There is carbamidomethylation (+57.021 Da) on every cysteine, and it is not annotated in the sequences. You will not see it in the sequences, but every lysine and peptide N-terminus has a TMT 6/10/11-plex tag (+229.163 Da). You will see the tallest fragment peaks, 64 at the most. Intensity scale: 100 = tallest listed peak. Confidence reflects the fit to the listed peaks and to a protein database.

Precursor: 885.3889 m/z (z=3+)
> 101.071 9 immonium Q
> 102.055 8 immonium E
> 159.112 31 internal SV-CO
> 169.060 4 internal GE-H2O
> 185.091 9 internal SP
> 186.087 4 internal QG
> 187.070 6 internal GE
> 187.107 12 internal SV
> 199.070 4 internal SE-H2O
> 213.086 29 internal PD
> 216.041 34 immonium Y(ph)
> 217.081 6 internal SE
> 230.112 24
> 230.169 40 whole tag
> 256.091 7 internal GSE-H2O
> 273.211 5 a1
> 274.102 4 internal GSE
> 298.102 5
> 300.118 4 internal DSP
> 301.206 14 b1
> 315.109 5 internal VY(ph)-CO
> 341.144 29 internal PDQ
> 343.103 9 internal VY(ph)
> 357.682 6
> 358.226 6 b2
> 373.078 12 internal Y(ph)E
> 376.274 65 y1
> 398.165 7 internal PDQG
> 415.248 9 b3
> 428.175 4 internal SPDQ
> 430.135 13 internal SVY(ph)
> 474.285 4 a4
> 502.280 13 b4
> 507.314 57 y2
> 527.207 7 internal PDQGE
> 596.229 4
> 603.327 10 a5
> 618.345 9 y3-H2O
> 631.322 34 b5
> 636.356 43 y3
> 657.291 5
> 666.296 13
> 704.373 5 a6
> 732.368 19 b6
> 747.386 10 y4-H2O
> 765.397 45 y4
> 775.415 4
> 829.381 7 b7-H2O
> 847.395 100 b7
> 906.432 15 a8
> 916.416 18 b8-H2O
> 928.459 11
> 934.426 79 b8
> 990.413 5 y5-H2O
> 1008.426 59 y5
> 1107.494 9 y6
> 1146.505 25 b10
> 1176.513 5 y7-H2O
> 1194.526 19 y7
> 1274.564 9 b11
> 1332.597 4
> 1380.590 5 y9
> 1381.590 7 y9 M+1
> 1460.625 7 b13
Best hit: AGGSETDSPDQGESVY(ph)EEMK
Estimated confidence: secure
Intensity explained: 93%
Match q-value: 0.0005
Taxon: Mus musculus
Residues the ladder does not order: P9-D10, G12-E13

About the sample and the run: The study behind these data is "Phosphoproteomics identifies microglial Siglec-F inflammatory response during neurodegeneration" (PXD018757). The sample analysed here came from Mus musculus. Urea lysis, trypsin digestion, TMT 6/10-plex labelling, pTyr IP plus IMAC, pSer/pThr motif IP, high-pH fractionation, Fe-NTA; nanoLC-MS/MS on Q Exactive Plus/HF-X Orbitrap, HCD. Sample details: method: TMT labelled, phosphopeptide enrichment, LC-MS/MS; extract: phosphotyrosine enrichment. Digested with trypsin. Ion dissociation was performed by HCD.